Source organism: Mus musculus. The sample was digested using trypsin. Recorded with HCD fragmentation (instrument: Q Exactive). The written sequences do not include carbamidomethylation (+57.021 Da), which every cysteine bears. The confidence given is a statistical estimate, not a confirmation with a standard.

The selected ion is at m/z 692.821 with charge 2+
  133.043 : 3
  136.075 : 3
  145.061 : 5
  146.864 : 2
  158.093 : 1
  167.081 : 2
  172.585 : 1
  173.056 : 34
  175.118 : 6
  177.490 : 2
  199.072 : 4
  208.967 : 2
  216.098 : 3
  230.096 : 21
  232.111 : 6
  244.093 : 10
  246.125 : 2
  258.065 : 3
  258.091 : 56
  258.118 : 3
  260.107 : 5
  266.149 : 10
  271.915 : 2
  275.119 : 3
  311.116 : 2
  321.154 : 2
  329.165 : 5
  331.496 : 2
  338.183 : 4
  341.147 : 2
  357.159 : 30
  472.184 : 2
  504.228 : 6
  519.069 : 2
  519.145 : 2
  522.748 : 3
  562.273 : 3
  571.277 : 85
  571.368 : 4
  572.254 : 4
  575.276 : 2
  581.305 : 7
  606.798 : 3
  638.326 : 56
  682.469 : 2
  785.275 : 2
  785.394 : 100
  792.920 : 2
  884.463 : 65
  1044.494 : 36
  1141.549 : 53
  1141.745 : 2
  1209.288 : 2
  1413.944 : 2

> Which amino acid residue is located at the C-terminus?
Arginine, R.

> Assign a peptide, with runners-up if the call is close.
DGAPCVFGGSVYR
Estimated confidence: 0.99

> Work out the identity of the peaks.
133.043 C(cam) immonium, 136.075 Y immonium, 145.061 a2, 158.093 y1-NH3, 173.056 b2, 175.118 y1, 216.098 a3, 230.096 internal PC-CO, 232.111 internal CV-CO, 244.093 b3, 258.091 internal PC, 260.107 internal CV, 321.154 y2-NH3, 338.183 y2, 341.147 b4, 357.159 internal PCV, 504.228 internal PCVF, 522.748 y9++, 562.273 y10-H2O++, 571.277 y10++, 581.305 y5, 606.798 y11++, 638.326 y6, 785.394 y7, 884.463 y8, 1044.494 y9, 1141.549 y10

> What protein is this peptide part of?
CCN family member 2 (Ccn2, P29268), residues 98 to 110.